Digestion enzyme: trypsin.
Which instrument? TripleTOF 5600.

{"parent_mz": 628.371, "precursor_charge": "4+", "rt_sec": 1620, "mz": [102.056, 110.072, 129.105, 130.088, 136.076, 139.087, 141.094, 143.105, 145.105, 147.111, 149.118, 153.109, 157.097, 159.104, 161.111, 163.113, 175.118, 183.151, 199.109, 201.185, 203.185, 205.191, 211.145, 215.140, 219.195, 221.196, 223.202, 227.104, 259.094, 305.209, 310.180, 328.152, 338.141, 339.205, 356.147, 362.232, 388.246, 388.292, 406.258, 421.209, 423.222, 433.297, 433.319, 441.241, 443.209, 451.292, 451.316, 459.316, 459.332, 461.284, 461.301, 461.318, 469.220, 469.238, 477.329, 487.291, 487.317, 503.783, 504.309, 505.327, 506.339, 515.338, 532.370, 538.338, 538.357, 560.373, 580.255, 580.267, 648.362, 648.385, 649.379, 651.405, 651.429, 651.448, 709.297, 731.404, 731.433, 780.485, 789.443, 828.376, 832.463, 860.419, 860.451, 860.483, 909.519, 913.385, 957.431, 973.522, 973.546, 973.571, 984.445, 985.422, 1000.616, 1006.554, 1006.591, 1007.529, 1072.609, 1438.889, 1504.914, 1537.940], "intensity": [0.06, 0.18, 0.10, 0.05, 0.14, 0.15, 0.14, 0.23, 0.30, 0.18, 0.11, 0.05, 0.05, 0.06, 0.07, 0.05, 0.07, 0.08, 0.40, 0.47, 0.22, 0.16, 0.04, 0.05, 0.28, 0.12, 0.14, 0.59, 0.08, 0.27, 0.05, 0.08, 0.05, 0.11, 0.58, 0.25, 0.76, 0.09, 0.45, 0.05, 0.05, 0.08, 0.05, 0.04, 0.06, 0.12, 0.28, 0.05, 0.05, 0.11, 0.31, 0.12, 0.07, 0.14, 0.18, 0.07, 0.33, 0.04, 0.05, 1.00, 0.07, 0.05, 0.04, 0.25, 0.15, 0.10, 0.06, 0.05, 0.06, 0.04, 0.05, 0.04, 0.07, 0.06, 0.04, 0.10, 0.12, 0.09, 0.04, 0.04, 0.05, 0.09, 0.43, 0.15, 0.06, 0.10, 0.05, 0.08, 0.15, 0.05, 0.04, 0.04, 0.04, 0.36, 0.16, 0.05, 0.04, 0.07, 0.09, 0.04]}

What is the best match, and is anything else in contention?
(itraq8)-TVPEELVK(itraq8)PEELSK(itraq8)
Confidence: high

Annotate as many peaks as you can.
102.06 imm E | 305.21 intact tag | 356.15 internal PEE | 406.26 b1 | 451.32 y1 | 477.33 a2 | 487.32 b2-H2O | 503.78 y6++ | 505.33 b2 | 538.36 y2 | 651.43 y3 | 731.43 b4 | 780.49 y4 | 832.46 a5 | 860.48 b5 | 909.52 y5 | 973.55 b6 | 1006.55 y6 | 1072.61 b7 | 1438.89 y7 | 1504.91 b8 | 1537.94 y8

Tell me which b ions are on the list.
b1, b2, b4, b5, b6, b7 and b8.